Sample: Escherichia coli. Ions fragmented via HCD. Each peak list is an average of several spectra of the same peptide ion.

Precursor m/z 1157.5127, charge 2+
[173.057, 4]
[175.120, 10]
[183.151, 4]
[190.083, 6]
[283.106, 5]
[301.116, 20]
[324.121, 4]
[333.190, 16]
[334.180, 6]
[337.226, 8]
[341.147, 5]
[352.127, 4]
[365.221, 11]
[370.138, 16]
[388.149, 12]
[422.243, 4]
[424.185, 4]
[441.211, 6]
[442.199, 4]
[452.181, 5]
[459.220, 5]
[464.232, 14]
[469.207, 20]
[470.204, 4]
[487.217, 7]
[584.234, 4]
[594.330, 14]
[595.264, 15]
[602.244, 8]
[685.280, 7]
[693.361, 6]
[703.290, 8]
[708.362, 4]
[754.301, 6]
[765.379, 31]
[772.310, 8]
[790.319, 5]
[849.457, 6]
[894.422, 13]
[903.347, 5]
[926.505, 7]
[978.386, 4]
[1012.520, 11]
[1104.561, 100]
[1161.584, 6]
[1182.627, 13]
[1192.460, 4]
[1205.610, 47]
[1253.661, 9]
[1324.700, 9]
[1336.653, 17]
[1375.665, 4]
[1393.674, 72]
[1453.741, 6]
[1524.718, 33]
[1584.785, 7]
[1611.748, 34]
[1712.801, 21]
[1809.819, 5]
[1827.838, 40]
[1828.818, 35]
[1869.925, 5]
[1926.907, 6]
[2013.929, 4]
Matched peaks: b(2) at 173.057, y(1) at 175.120, b(3)-H2O at 283.106, b(3) at 301.116, y(3) at 333.190, b(4)-H2O at 370.138, b(4) at 388.149, a(5) at 459.220, y(4) at 464.232, b(5)-H2O at 469.207, b(5)-H2O iso1 at 470.204, b(5) at 487.217, b(6)-H2O at 584.234, b(6) at 602.244, b(7)-H2O at 685.280, b(7) at 703.290, y(6) at 708.362, y(7) at 765.379, b(8)-H2O at 772.310, b(8) at 790.319, y(8) at 894.422, b(10) at 978.386, y(10) at 1104.561, b(12)-H2O at 1192.460, y(11) at 1205.610, y(12) at 1336.653, y(13)-H2O at 1375.665, y(13) at 1393.674, y(14) at 1524.718, y(15) at 1611.748, y(16) at 1712.801, y(17)-H2O at 1809.819, y(17) at 1827.838, y(17) iso1 at 1828.818, y(18) at 1926.907, y(19) at 2013.929
Ranking:
  N[+0.9840]GQSVDTSMGMTPLEGLMMGTR, 99%
PTMs: deamidation on N1; Formula: C92H156N26O35S4; Theoretical neutral mass: 2313.0109 Da; Organism: Escherichia coli; Residues whose order the peaks leave open: N1-G2, P13-L14, L17-M18, G20-T21